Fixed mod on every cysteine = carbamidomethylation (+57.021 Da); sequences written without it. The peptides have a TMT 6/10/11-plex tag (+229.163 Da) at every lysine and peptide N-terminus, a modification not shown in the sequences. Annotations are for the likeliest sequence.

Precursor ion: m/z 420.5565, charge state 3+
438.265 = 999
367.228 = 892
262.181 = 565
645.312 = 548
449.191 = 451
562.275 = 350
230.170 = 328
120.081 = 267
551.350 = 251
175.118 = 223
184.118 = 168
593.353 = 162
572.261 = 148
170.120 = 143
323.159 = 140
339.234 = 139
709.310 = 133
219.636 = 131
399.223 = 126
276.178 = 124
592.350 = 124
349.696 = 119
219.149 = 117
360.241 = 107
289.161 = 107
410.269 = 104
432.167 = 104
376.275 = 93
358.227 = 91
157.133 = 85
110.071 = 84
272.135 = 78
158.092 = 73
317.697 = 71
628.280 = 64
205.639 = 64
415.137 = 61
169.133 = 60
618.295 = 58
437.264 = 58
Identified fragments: y1 175.118 | y2 289.161 | y3 449.191 | y4 562.275 | y5 709.310 | b1 367.228 | b1 2+ 184.118 | b2 438.265 | b2 2+ 219.636 | b3 551.350 | b3 2+ 276.178 | b4 2+ 349.696 | y1-NH3 158.092 | y2-NH3 272.135 | y3-NH3 432.167 | y5-CH4SO 645.312 | a1 339.234 | a2 410.269 | parent-CH4SO 3+ 399.223 | imm(H) 110.071 | intact tag 230.170
Match: HAIM[Oxidation]ICNR
ID confidence: near certain, 99%
Competing matches: none close
Modified residues: oxidation on M4
Molecular formula: C49[13C]4H91N16[15N]O14S2
Theoretical neutral mass: 1258.6477 Da
Error: -0.1 ppm
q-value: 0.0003
Measured neutral mass: 1258.648 Da

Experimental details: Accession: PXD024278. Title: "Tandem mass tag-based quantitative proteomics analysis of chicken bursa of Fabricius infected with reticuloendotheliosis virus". Sampled organism(s): Gallus gallus. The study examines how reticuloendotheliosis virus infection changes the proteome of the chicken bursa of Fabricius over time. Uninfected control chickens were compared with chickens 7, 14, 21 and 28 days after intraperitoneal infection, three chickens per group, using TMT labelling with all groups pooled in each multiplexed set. Conditions of this sample: strain: specific-pathogen-free chicken; material: bursa of Fabricius; fraction: 5. Proteolysis was carried out with trypsin. How were the spectra acquired? On Q Exactive Plus, using HCD.